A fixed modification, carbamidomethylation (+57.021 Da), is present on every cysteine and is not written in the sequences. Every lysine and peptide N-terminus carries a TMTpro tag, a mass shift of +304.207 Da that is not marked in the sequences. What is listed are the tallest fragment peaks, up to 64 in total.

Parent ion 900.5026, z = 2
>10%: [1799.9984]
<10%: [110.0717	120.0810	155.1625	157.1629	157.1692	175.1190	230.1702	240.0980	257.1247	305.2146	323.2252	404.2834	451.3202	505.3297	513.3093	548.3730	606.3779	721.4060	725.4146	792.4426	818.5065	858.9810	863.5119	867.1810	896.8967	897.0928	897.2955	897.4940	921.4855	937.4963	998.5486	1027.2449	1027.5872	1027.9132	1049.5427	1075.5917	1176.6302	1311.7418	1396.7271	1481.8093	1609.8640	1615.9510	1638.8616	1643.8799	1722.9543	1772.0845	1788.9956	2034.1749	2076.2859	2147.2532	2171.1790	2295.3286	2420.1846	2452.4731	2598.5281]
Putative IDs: {"VGYTPDW[Oxidation]IFLLR": "35%"}
Precursor neutral mass: 1798.991 Da
Fragment matches: 175.1190: y1, 863.5119: y6, 1075.5917: y8, 1176.6302: y9, 1396.7271: y11, 404.2834: b1, 725.4146: b4, 937.4963: b6, 1799.9984: p, 120.0810: immonium F, 305.2146: cleaved tag

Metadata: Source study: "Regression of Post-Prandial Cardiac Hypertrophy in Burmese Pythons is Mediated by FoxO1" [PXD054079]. Sample: Python bivittatus. Sample conditions: material: heart ventricle tissue; mixed: pooled feeding timepoints (TMT multiplex). Protease used: trypsin. Instrument of acquisition: Q Exactive HF-X. Charge deconvolution was applied to those fragments whose charge was readable.